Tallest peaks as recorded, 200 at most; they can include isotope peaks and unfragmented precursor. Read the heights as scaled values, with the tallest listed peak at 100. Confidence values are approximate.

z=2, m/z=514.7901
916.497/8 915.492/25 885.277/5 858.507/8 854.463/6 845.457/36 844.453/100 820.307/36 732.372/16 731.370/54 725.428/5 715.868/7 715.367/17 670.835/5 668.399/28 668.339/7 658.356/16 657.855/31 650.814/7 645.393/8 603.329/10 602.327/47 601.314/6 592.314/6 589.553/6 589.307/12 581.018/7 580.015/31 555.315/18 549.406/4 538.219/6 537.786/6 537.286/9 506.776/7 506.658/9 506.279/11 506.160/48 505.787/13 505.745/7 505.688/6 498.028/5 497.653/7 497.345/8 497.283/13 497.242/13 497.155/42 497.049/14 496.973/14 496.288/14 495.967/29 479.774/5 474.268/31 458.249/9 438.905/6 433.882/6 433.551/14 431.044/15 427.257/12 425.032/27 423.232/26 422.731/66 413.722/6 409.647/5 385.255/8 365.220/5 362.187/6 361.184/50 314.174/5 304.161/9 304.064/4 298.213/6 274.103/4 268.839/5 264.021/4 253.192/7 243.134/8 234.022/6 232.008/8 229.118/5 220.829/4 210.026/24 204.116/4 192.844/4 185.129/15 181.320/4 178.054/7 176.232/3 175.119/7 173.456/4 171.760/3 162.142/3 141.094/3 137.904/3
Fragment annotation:
ion	m/z
y1	175.119
b2	185.129
internal-LE	243.134
b3	298.213
y2	304.161
internal-ALE	314.174
y3	361.184
y3 13C	362.187
y7-H2O^2+	413.722
y7^2+	422.731
y7^2+ 13C	423.232
b4	427.257
y8^2+	458.249
y4	474.268
parent-H2O^2+	505.787
parent-NH3^2+	506.279
b5	555.315
y5	602.327
y5 13C	603.329
b6	668.399
b7	725.428
y6	731.370
y6 13C	732.372
y7	844.453
y7 13C	845.457
b8	854.463
y8	915.492
y8 13C	916.497
Peptide call: IALEQIGER - 99%
Mods: none
Elemental formula: C44H77N13O15
Theoretical neutral mass: 1027.5662 Da
Error: -0.5 ppm
Backbone bonds with an ion: 8 of 8
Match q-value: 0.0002
Peptide ends: one end was not made by the enzyme
Order not shown by the fragments: none

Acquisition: Sample origin: Staphylococcus aureus. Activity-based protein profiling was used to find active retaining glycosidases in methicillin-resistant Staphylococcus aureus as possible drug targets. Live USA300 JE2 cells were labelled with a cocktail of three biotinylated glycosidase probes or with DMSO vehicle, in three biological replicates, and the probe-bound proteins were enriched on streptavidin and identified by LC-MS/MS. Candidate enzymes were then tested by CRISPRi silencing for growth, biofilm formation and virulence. Experimental condition: strain: USA300 JE2; material: cells; medium: tryptic soy agar with 100 mM MgCl2; time: 24 h growth; extract: streptavidin enrichment of probe-labelled proteins. The enzyme used for digestion was trypsin. Which instrument and fragmentation? LTQ Orbitrap and CID.